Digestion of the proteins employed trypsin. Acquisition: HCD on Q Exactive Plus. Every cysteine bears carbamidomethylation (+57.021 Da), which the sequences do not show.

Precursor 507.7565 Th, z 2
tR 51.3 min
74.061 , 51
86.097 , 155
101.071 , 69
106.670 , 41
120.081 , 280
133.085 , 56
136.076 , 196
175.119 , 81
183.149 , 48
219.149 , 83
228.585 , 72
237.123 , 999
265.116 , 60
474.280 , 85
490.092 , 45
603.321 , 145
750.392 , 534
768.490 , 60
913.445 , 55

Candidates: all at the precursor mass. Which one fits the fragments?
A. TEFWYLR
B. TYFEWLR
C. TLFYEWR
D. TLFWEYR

Candidate B, TYFEWLR. Totals of matched b and y ions: 2 for A, 6 for B, 2 for C and 2 for D.

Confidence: firm
Assignments: y(1) (175.119), y(3) (474.280), y(4) (603.321), y(5) (750.392), y(6) (913.445), b(2) (265.116), a(1) (74.061), a(2) (237.123), imm L/I (86.097), imm F (120.081), imm Y (136.076)